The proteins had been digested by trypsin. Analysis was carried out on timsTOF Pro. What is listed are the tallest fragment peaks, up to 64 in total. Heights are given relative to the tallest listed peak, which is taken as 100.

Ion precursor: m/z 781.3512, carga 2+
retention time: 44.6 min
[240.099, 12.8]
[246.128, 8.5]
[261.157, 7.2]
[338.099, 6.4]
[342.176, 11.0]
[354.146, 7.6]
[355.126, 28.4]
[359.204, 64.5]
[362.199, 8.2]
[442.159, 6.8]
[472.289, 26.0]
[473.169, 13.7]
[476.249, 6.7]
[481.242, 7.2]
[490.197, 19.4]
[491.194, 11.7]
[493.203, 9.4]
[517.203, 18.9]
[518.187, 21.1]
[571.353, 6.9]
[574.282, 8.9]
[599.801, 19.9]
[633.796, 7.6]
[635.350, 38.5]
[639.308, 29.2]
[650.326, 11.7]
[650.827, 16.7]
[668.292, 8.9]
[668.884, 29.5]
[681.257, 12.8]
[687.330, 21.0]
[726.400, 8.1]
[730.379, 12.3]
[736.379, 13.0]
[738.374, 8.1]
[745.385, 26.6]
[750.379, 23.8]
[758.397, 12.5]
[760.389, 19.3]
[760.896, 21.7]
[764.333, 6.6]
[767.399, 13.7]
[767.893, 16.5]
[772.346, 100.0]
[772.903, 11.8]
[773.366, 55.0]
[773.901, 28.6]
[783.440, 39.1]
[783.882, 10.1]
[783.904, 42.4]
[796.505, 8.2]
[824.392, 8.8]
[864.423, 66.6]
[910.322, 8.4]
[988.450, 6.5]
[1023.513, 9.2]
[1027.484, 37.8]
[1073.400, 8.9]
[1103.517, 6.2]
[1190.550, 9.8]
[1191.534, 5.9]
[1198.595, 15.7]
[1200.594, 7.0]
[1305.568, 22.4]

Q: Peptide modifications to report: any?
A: None.

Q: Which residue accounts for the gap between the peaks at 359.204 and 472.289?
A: gap=113.085; residue=leucine or isoleucine (L/I); residue mass=113.084

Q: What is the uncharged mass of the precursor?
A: Using (m/z − 1.00728) × 2, the mass is 1560.688 Da.

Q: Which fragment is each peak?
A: y3 (359.204), y4 (472.289), y5 (635.350), y6 (750.379), y7 (864.423), y8 (1027.484), y9 (1190.550), y10 (1305.568), y3-17 (342.176), b2-17 (240.099), b3-17 (355.126), b4-18 (517.203), b4-17 (518.187), b5-17 (681.257), b7-17 (910.322), p-18(2+) (772.346), int. DYY (442.159)

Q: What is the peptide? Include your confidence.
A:
1. QQDYYNDYLPSR (99%)

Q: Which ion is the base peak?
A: The peak at m/z 772.346 is p-18(2+): the whole peptide after loss of water.